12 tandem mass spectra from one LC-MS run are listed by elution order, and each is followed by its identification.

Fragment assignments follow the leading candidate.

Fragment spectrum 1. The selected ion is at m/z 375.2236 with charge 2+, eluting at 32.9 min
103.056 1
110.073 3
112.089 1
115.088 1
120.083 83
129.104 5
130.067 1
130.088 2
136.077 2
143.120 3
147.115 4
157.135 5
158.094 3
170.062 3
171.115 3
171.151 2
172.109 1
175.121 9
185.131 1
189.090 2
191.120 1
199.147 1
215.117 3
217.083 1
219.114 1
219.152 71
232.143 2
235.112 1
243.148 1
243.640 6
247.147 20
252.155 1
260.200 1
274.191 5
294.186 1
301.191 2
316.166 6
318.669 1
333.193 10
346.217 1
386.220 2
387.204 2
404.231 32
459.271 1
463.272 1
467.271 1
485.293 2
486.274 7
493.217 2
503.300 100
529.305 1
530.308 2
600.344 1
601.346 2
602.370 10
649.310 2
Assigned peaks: y(1) at 175.121, y(2) at 232.143, y(3) at 333.193, y(4) at 404.231, y(5) at 503.300, y(5)++ at 252.155, y(6) at 602.370, b(2) at 247.147, b(3) at 346.217, y(1)-NH3 at 158.094, y(2)-NH3 at 215.117, y(3)-NH3 at 316.166, y(4)-H2O at 386.220, y(4)-NH3 at 387.204, y(5)-H2O at 485.293, y(5)-NH3 at 486.274, y(5)-H2O++ at 243.148, y(5)-NH3++ at 243.640, a(2) at 219.152, int. VA-CO at 143.120, int. VA at 171.115, int. VV-CO at 171.151, int. VV at 199.147, R-NH3 immonium at 112.089, F immonium at 120.083
Peptide candidates:
1. FVVATGR | 99%
Modified residues: none; Theoretical neutral mass: 748.4232 Da; Precursor neutral mass: 748.433 Da

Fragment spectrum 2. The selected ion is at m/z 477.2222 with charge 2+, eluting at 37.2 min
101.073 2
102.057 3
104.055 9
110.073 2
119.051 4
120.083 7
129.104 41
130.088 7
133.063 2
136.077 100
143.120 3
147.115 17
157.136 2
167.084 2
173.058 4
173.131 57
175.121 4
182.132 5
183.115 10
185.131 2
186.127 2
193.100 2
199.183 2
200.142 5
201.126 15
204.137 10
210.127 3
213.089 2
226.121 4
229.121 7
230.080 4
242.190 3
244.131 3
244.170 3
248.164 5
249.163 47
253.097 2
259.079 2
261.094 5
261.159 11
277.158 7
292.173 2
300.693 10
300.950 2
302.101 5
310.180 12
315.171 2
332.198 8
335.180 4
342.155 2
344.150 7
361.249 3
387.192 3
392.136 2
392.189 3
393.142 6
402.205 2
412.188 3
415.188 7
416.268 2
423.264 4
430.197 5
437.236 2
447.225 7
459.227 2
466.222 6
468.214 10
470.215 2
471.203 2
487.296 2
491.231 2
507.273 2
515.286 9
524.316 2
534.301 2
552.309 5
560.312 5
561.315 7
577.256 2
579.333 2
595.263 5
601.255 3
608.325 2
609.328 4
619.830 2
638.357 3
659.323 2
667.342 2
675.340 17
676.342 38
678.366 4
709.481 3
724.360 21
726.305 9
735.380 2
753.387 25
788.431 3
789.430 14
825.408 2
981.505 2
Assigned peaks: y(1) at 147.115, y(2) at 204.137, y(3) at 335.180, y(4) at 466.222, y(5) at 595.263, y(6) at 726.305, y(1)-H2O at 129.104, y(1)-NH3 at 130.088, y(2)-H2O at 186.127, y(5)-H2O at 577.256, b(2)-H2O at 210.127, b(3)-NH3 at 342.155, b(4)-H2O at 470.215, b(4)-NH3 at 471.203, b(5)-H2O at 601.255, a(1) at 101.073, a(2) at 200.142, precursor-H2O++ at 468.214, E immonium at 102.057, M immonium at 104.055
Peptide candidates:
1. QVMEMMGK | 90%
Modified residues: none; Theoretical neutral mass: 952.4180 Da; Precursor neutral mass: 952.430 Da
Probably co-isolated: YLDIDANK (2+), giving y(2) at 261.159, b(2) at 277.158, y(3) at 332.198, b(3) at 392.189, y(4) at 447.225, y(5) at 560.312, y(6) at 675.340

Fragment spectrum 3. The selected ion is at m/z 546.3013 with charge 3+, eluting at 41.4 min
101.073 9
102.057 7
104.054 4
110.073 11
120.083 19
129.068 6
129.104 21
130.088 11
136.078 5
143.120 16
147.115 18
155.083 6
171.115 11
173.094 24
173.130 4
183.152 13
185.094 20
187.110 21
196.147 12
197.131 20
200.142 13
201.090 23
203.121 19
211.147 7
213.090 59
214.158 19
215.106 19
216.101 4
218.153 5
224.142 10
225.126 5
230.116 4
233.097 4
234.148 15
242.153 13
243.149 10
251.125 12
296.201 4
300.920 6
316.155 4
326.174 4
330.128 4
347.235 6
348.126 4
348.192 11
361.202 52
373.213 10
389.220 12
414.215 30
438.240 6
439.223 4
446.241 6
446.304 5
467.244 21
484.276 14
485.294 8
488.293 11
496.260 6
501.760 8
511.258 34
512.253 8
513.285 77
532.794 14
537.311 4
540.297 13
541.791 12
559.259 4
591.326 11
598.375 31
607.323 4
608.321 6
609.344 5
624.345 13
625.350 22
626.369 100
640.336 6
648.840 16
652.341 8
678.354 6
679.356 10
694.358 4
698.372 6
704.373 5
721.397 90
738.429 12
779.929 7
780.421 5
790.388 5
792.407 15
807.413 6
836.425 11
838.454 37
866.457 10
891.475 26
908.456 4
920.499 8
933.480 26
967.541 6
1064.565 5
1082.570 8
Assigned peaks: y(1) at 147.115, y(3) at 389.220, y(4) at 488.293, y(5) at 625.350, y(6) at 738.429, y(8) at 967.541, y(8)++ at 484.276, y(9) at 1082.570, y(9)++ at 541.791, y(10)++ at 591.326, y(11)++ at 648.840, y(12)++ at 698.372, b(2) at 242.153, y(1)-H2O at 129.104, y(1)-NH3 at 130.088, y(5)-NH3 at 608.321, y(9)-H2O at 1064.565, b(2)-H2O at 224.142, b(2)-NH3 at 225.126, b(4)-H2O at 438.240, b(4)-NH3 at 439.223, b(5)-H2O at 537.311, b(6)-H2O at 652.341, a(1) at 101.073, a(2) at 214.158, precursor-H2O+++ at 540.297, int. VDT at 316.155, H immonium at 110.073
Peptide candidates:
1. QLVDVDTQLHVNQK | 99%
Modified residues: none; Theoretical neutral mass: 1635.8580 Da; Precursor neutral mass: 1635.882 Da

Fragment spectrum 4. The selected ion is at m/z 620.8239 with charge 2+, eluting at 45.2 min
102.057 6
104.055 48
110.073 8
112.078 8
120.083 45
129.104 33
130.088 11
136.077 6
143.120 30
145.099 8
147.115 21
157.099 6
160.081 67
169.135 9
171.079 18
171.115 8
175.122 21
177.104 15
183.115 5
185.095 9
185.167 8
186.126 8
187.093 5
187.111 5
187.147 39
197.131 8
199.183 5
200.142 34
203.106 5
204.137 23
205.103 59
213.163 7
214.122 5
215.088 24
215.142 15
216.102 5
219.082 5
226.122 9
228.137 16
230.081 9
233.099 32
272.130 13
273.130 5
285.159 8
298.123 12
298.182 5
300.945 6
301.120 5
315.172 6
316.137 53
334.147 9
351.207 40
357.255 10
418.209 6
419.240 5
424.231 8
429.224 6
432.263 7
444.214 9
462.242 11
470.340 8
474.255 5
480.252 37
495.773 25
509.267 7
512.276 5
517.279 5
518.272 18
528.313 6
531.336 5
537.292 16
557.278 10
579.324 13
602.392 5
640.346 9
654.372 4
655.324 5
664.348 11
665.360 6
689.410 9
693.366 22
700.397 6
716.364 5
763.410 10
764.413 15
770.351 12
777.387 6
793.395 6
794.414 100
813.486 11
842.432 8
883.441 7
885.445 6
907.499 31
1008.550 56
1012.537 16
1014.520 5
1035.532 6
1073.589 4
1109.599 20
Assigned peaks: y(1) at 147.115, y(2) at 204.137, y(3) at 351.207, y(4) at 480.252, y(5) at 579.324, y(6) at 693.366, y(7) at 794.414, y(8) at 907.499, y(9) at 1008.550, y(10) at 1109.599, b(2) at 233.099, b(3) at 334.147, y(1)-H2O at 129.104, y(1)-NH3 at 130.088, y(2)-H2O at 186.126, y(2)-NH3 at 187.111, y(4)-H2O at 462.242, y(7)-NH3 at 777.387, y(9)-H2O++ at 495.773, b(2)-H2O at 215.088, b(3)-H2O at 316.137, b(4)-H2O at 429.224, a(2) at 205.103, int. TT-H2O at 185.095, int. TI-CO at 187.147, int. TI-H2O at 197.131, int. TT at 203.106, int. NV at 214.122, int. TI at 215.142, int. TN at 216.102, int. TNV at 315.172, int. TNVE at 444.214, E immonium at 102.057, M immonium at 104.055, F immonium at 120.083
Peptide candidates:
1. MTTITNVEFGK | 99%
Modified residues: none; Theoretical neutral mass: 1239.6169 Da; Precursor neutral mass: 1239.633 Da

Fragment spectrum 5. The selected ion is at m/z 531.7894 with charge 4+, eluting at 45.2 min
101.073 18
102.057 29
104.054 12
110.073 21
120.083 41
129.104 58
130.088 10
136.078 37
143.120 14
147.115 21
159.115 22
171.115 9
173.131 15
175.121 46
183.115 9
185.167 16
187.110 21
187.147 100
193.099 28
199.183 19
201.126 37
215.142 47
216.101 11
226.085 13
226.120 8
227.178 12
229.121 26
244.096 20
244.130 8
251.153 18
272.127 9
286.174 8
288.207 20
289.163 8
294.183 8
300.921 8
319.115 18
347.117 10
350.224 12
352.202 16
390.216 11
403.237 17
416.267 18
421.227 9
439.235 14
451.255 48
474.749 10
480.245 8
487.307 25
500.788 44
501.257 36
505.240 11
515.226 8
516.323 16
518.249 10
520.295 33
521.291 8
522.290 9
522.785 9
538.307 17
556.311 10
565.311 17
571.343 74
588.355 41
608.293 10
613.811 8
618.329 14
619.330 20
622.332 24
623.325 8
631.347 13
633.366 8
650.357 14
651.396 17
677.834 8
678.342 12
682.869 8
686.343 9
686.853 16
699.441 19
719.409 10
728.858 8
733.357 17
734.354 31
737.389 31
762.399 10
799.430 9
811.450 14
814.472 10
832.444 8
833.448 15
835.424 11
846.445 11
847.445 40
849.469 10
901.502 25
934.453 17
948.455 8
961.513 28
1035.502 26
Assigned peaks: y(1) at 175.121, y(2) at 288.207, y(4) at 571.343, y(4)++ at 286.174, y(5) at 699.441, y(5)++ at 350.224, y(6) at 814.472, y(7) at 901.502, y(7)++ at 451.255, y(8)++ at 500.788, y(9)++ at 565.311, y(10)++ at 622.332, y(11)++ at 686.853, b(2) at 215.142, b(3) at 352.202, b(4) at 439.235, b(5) at 538.307, b(6) at 651.396, y(9)-H2O++ at 556.311, y(11)-NH3++ at 678.342, b(4)-H2O at 421.227, b(5)-H2O at 520.295, a(2) at 187.147, E immonium at 102.057, H immonium at 110.073
Peptide candidates:
1. TIHSVLTENEVSDKPWIR | 99%
Modified residues: none; Theoretical neutral mass: 2123.1011 Da; Precursor neutral mass: 2123.128 Da

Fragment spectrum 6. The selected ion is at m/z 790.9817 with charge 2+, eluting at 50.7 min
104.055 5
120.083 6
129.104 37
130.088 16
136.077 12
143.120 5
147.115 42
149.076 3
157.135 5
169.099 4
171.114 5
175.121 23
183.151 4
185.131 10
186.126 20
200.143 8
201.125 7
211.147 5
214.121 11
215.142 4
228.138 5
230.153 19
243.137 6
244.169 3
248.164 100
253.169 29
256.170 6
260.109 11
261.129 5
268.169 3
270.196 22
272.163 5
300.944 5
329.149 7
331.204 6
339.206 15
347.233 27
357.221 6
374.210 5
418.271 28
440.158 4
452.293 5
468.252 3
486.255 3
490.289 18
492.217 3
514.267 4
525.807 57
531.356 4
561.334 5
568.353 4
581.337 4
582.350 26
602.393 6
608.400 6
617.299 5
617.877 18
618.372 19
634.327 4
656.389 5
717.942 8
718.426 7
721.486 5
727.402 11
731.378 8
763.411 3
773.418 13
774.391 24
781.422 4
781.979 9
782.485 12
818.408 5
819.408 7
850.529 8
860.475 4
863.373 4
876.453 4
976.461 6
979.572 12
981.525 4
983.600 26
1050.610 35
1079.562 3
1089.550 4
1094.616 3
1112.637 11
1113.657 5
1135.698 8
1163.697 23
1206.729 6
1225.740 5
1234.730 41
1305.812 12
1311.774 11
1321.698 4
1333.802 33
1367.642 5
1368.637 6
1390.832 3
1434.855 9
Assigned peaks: y(1) at 147.115, y(2) at 248.164, y(3) at 347.233, y(4) at 418.271, y(5) at 531.356, y(6) at 602.393, y(8) at 860.475, y(12) at 1311.774, y(12)++ at 656.389, b(2) at 270.196, b(5) at 608.400, b(6) at 721.486, b(7) at 850.529, b(8) at 979.572, b(8)++ at 490.289, b(9) at 1050.610, b(9)++ at 525.807, b(10) at 1163.697, b(10)++ at 582.350, b(11) at 1234.730, b(12) at 1333.802, b(13) at 1434.855, y(1)-H2O at 129.104, y(1)-NH3 at 130.088, y(2)-H2O at 230.153, y(7)-H2O++ at 357.221, b(2)-NH3 at 253.169, a(10) at 1135.698, a(11) at 1206.729, a(12) at 1305.812, precursor-H2O++ at 781.979, int. AV-CO at 143.120, int. AI-CO at 157.135, int. AV at 171.114, int. PL-CO at 183.151, int. AI at 185.131, int. VT at 201.125, int. PL at 211.147, int. IE-CO at 215.142, int. IE at 243.137, int. AIA at 256.170, int. AVT at 272.163, int. PLQ at 339.206, int. PLQI at 452.293, int. PLQIE at 581.337, precursor-H2O++ 13C at 782.485
Peptide candidates:
1. LRPLQIEEAIAVTK | 99%
Modified residues: none; Theoretical neutral mass: 1579.9297 Da; Precursor neutral mass: 1579.949 Da

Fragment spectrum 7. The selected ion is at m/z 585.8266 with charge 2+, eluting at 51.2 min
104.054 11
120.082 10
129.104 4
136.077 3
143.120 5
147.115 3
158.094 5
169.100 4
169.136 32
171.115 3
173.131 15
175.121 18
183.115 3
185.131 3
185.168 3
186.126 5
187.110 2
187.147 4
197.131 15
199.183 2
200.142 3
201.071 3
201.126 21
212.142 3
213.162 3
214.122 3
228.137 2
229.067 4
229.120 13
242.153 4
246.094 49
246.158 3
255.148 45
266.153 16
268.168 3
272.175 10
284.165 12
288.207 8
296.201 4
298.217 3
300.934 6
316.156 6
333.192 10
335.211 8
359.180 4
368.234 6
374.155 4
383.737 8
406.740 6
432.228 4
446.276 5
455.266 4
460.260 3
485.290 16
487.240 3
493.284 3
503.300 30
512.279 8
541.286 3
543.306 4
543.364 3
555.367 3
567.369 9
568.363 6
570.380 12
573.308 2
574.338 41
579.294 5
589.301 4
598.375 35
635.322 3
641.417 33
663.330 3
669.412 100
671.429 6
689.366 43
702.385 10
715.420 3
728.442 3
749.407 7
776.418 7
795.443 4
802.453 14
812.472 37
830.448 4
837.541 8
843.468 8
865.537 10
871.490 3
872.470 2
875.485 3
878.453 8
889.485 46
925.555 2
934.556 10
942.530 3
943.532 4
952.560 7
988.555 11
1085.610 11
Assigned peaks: y(1) at 147.115, y(4) at 432.228, y(7) at 715.420, y(8) at 812.472, y(8)++ at 406.740, y(9) at 925.555, b(2) at 246.094, b(3) at 359.180, y(1)-H2O at 129.104, y(8)-NH3 at 795.443, b(2)-NH3 at 229.067, M immonium at 104.054
Peptide candidates:
1. MNIPGLLNGNK | 90%
Modified residues: none; Theoretical neutral mass: 1169.6227 Da; Precursor neutral mass: 1169.639 Da
Probably co-isolated: RASLGLAPVSLDAGLSAR (3+), giving y(1) at 175.121, y(2) at 246.158, y(3) at 333.192, y(4) at 446.276, b(5) at 485.290, y(5) at 503.300, y(6) at 574.338, b(6) at 598.375, b(7) at 669.412, y(7) at 689.366, y(8) at 802.453, b(9) at 865.537, y(9) at 889.485, y(10) at 988.555, y(11) at 1085.610

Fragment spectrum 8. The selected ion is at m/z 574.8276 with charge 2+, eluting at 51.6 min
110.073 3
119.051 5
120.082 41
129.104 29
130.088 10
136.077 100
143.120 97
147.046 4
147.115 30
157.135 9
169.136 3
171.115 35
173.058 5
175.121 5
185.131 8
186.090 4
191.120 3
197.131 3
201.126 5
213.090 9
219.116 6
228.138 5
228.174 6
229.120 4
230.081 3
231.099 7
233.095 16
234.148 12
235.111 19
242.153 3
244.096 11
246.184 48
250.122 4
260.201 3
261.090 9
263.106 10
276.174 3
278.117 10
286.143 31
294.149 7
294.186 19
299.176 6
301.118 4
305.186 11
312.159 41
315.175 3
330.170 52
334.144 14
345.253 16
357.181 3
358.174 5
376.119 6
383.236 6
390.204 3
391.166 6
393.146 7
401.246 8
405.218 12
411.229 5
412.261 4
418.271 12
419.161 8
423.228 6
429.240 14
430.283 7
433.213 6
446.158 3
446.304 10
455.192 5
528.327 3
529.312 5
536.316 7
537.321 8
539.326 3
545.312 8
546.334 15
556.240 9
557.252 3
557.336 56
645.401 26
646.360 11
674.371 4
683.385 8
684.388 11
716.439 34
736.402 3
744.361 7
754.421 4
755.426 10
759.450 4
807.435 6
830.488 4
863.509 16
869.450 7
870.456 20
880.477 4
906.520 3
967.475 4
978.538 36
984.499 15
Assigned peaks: y(1) at 147.115, y(2) at 234.148, y(3) at 305.186, y(4) at 418.271, y(5) at 546.334, y(6) at 645.401, y(7) at 716.439, y(8) at 863.509, y(9) at 978.538, b(2) at 171.115, b(3) at 286.143, b(4) at 433.213, y(1)-H2O at 129.104, y(1)-NH3 at 130.088, y(4)-NH3 at 401.246, a(2) at 143.120, a(4) at 405.218, int. AVQ at 299.176, int. DFA at 334.144, int. AVQL at 412.261, F immonium at 120.082
Peptide candidates:
1. GIDFAVQLASK | 99%
Modified residues: none; Theoretical neutral mass: 1147.6237 Da; Precursor neutral mass: 1147.641 Da
Probably co-isolated: YNDAFLEFK (2+), giving b(2) at 278.117, y(2) at 294.186, b(3) at 393.146, y(3) at 423.228, y(4) at 536.316, y(5) at 683.385, y(6) at 754.421, y(7) at 869.450

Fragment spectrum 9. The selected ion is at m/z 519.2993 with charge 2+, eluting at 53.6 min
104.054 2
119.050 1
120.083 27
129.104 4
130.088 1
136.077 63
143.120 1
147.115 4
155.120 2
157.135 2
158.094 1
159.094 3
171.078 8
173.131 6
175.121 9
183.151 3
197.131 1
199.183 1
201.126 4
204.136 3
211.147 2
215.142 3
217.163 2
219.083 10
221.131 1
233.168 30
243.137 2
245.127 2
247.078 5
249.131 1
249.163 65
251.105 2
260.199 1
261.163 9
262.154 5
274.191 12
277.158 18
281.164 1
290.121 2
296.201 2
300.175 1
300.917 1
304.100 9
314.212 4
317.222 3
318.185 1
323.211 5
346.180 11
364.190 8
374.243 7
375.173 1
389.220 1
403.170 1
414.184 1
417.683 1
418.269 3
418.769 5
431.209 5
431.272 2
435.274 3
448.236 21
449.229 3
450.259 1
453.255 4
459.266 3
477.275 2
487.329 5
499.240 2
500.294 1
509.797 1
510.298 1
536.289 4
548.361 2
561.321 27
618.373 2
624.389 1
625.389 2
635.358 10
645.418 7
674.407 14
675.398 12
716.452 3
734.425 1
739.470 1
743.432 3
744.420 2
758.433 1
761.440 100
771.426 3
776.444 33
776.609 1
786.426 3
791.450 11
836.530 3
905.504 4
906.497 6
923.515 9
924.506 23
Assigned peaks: y(1) at 175.121, y(2) at 262.154, y(3) at 448.236, y(4) at 561.321, y(4)++ at 281.164, y(5) at 674.407, y(6) at 761.440, y(7) at 924.506, b(2) at 277.158, b(3) at 364.190, b(4) at 477.275, b(6) at 776.444, y(1)-NH3 at 158.094, y(2)-NH3 at 245.127, y(3)-NH3 at 431.209, y(6)-H2O at 743.432, y(6)-NH3 at 744.420, y(7)-H2O at 906.497, b(3)-H2O at 346.180, b(4)-H2O at 459.266, b(6)-H2O at 758.433, a(2) at 249.163, precursor-H2O++ at 510.298, int. SL-CO at 173.131, int. SL at 201.126, int. YS at 251.105, int. SLI-H2O at 296.201, int. IW at 300.175, int. SLI at 314.212, int. SLIW at 500.294, Y immonium at 136.077, W immonium at 159.094
Peptide candidates:
1. LYSLIWSR | 99%
Modified residues: none; Theoretical neutral mass: 1036.5706 Da; Precursor neutral mass: 1036.584 Da

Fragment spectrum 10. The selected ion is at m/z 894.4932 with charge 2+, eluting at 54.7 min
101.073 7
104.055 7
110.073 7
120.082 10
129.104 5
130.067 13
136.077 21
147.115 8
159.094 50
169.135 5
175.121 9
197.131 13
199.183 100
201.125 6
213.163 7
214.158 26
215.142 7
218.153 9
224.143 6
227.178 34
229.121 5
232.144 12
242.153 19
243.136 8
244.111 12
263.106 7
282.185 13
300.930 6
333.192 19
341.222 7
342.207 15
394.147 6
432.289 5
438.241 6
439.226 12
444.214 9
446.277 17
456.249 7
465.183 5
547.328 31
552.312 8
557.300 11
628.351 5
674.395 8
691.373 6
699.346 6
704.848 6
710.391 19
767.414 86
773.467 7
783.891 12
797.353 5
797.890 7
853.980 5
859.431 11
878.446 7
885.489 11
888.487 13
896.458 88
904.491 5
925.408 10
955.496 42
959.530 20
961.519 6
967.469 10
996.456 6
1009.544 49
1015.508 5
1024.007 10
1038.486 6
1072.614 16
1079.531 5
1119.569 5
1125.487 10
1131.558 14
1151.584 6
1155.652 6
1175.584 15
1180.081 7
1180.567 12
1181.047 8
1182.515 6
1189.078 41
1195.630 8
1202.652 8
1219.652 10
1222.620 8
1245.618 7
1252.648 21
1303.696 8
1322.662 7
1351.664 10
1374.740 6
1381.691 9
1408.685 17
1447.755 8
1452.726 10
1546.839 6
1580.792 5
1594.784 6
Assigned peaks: y(1) at 147.115, y(2) at 218.153, y(4) at 432.289, y(6) at 674.395, y(7) at 773.467, y(8) at 888.487, y(9) at 959.530, y(10) at 1072.614, y(11) at 1219.652, y(13) at 1447.755, y(14) at 1546.839, b(2) at 242.153, b(3) at 341.222, b(4) at 456.249, y(1)-H2O at 129.104, y(2)-NH3 at 201.125, y(11)-CH4SO at 1155.652, b(2)-H2O at 224.143, b(4)-H2O at 438.241, b(4)-NH3 at 439.226, b(5)-NH3 at 552.312, b(6)-NH3 at 699.346, a(1) at 101.073, a(2) at 214.158, precursor-H2O++ at 885.489, M immonium at 104.055
Peptide candidates:
1. QIVDLM(ox)LADVNQTLAK | 99%
Modified residues: oxidation on M6; Theoretical neutral mass: 1786.9499 Da; Precursor neutral mass: 1786.972 Da

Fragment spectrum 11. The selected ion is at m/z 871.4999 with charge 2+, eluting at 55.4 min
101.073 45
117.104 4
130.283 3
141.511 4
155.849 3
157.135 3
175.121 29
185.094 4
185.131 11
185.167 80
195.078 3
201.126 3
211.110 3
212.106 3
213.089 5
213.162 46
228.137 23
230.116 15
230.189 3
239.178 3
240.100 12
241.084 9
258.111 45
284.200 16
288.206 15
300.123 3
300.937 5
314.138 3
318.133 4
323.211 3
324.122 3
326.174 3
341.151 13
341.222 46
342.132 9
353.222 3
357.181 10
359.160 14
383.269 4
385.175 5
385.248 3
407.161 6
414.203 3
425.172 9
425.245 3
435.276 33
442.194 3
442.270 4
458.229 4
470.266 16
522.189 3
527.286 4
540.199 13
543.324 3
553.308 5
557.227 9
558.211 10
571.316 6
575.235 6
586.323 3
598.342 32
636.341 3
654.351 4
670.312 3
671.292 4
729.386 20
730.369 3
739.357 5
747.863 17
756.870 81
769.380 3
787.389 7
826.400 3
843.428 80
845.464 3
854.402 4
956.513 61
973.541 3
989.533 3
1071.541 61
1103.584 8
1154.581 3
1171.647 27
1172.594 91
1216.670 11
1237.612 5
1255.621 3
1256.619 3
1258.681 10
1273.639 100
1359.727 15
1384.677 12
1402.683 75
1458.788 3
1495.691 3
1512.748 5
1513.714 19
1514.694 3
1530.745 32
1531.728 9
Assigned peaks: y(1) at 175.121, y(7) at 845.464, y(9) at 973.541, y(11) at 1171.647, y(11)++ at 586.323, y(12) at 1258.681, y(13) at 1359.727, y(14) at 1458.788, b(2) at 185.131, b(3) at 284.200, b(4) at 383.269, y(6)-NH3 at 729.386, y(9)-NH3 at 956.513, a(2) at 157.135
Peptide candidates:
1. IAVVTSPTGAVIEDITR | 90%
Modified residues: none; Theoretical neutral mass: 1740.9622 Da; Organism: Leuconostoc gasicomitatum; Precursor neutral mass: 1740.985 Da
Probably co-isolated: IVQETTDINMYFIR (2+), giving b(2) at 213.162, y(2) at 288.206, b(3) at 341.222, y(3) at 435.276, b(4) at 470.266, b(5) at 571.316, y(4) at 598.342, b(7) at 787.389, y(6) at 843.428, y(8) at 1071.541, y(9) at 1172.594, y(10) at 1273.639, y(11) at 1402.683, y(12) at 1530.745

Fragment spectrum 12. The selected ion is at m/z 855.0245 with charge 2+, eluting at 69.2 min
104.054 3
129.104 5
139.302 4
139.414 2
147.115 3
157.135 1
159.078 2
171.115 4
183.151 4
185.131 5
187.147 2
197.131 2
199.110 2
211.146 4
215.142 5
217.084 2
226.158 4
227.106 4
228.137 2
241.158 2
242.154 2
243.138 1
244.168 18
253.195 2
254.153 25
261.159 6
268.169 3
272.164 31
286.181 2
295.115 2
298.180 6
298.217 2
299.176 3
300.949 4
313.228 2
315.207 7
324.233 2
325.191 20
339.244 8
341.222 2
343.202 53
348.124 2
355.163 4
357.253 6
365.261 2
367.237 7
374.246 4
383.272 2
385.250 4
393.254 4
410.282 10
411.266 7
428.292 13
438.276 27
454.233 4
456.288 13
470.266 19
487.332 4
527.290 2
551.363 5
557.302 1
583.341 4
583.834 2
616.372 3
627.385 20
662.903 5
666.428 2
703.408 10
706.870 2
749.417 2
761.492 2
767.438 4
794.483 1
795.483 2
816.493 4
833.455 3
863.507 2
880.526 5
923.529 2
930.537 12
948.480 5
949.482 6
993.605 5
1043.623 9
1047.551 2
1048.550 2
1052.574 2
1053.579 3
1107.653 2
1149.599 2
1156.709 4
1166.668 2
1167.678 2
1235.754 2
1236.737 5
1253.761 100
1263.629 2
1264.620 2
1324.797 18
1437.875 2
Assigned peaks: y(1) at 147.115, y(2) at 261.159, y(3) at 374.246, y(4) at 487.332, y(5) at 616.372, y(6) at 703.408, y(7) at 816.493, y(8) at 930.537, y(9) at 1043.623, y(10) at 1156.709, y(11) at 1253.761, y(11)++ at 627.385, y(12) at 1324.797, y(12)++ at 662.903, y(13) at 1437.875, b(2) at 171.115, b(3) at 272.164, b(4) at 385.250, b(5) at 456.288, b(7) at 666.428, y(1)-H2O at 129.104, y(11)-H2O at 1235.754, y(11)-NH3 at 1236.737, b(3)-H2O at 254.153, b(4)-H2O at 367.237, b(5)-H2O at 438.276, a(3) at 244.168, a(4) at 357.253, a(5) at 428.292, int. LA-CO at 157.135, int. GT at 159.078, int. PL-CO at 183.151, int. LA at 185.131, int. TL-CO at 187.147, int. TL-H2O at 197.131, int. PL at 211.146, int. TL at 215.142, int. SE at 217.084, int. LN at 228.137, int. EL at 243.138, int. TLA-H2O at 268.169, int. TLA at 286.181, int. PLL at 324.233, int. LLN at 341.222, int. GTLA at 343.202, int. ELLN at 470.266, int. PLLNI at 551.363
Peptide candidates:
1. IGTLAPLLNISELLNK | 99%
Modified residues: none; Theoretical neutral mass: 1708.0135 Da; Precursor neutral mass: 1708.034 Da

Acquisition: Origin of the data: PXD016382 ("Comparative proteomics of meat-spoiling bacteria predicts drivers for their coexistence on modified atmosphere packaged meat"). Sample conditions: material: bacterial cells; medium: meat simulation medium; time: exponential growth phase. The proteins were cleaved with trypsin. Peptides were fragmented with HCD and the spectra were recorded on Q Exactive HF-X.